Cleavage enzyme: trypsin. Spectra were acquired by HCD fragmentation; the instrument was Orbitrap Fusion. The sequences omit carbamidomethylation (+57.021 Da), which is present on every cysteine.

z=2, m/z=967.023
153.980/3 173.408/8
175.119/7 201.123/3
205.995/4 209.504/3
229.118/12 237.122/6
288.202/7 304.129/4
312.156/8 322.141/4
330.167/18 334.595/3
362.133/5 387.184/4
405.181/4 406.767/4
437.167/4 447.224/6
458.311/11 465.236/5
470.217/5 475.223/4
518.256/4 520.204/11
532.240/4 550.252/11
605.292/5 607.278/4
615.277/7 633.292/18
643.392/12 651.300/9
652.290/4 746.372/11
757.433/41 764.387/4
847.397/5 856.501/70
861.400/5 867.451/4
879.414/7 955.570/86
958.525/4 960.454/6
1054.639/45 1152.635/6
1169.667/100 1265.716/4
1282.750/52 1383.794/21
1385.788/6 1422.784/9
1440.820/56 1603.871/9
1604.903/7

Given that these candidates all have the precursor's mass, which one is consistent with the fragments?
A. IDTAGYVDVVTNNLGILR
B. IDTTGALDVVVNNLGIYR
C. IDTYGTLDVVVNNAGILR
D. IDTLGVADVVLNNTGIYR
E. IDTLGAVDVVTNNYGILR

C, peptide IDTYGTLDVVVNNAGILR. b and y ions with a match: 6 for A, 4 for B, 19 for C, 4 for D and 6 for E.

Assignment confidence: 99%
Peak assignments:
y1: 175.119
a2: 201.123
b2: 229.118
y2: 288.202
int. TYG-18: 304.129
b3-18: 312.156
int. TYG: 322.141
b3: 330.167
int. DTYG: 437.167
y4: 458.311
b4-18: 475.223
b5-18: 532.240
b5: 550.252
b6-18: 633.292
y6: 643.392
b6: 651.300
b7-18: 746.372
y7: 757.433
b7: 764.387
y8: 856.501
b8-18: 861.400
b8: 879.414
y9: 955.570
y10: 1054.639
y11-17: 1152.635
y11: 1169.667
y12-17: 1265.716
y12: 1282.750
y13: 1383.794
y14: 1440.820
y15: 1603.871